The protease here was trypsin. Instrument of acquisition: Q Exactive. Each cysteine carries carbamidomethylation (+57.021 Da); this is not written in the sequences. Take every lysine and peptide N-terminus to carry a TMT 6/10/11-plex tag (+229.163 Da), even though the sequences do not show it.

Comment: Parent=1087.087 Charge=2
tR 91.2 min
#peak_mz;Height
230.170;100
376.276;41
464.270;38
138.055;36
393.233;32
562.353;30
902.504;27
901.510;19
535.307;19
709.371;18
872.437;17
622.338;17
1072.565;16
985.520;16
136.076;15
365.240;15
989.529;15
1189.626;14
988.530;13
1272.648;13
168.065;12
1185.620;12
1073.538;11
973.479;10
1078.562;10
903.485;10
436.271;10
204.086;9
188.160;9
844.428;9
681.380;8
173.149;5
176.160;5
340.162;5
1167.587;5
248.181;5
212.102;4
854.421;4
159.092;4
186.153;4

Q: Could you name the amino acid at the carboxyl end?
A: Lysine, written K.

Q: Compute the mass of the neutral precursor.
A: Computed: 2172.159 Da. Method: (m/z − 1.00728) × 2.

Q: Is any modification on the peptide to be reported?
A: No, none.

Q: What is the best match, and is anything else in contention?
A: YAASSYLSLSPNQWK, probability 99%

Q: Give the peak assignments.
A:
| m/z | ion |
|---|---|
| 230.170 | cleaved tag |
| 376.276 | y1 |
| 464.270 | b2 |
| 393.233 | b1 |
| 562.353 | y2 |
| 901.510 | y5 |
| 535.307 | b3 |
| 709.371 | b5 |
| 872.437 | b6 |
| 622.338 | b4 |
| 985.520 | b7 |
| 136.076 | immonium Y |
| 365.240 | a1 |
| 989.529 | y6 isotope |
| 988.530 | y6 |
| 1078.562 | precursor-NH3 2+ |
| 436.271 | a2 |
| 681.380 | a5 |
| 340.162 | int. PNQ |
| 212.102 | int. PN |
| 854.421 | b6-H2O |
| 159.092 | immonium W |

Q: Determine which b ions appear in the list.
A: b1, b2, b3, b4, b5, b6 and b7.

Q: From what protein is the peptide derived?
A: Ig-like domain-containing protein (A0ABI7XQU7), residues 66 to 80; it is shared, with other genes numbering 2.

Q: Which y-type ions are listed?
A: y1, y2, y5 and y6.

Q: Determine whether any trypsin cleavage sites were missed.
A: There are none.